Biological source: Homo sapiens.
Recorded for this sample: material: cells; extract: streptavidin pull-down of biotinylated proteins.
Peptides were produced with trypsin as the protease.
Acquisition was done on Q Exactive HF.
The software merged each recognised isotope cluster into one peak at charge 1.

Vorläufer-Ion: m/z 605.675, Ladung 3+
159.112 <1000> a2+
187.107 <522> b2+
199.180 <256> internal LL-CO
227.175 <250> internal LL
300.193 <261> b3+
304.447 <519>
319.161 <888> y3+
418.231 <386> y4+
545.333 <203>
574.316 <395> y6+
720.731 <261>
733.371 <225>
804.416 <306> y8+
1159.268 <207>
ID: SVLLELTAALTEGVVN[+0.9840]GK
How sure: 85%
Mods: deamidation on N16
Molecular formula: C80H139N19O28
Share of listed intensity explained: 75%
Order taken from the database: S1-V2, L4-L10, T11-E12, G13-V14, N16-K18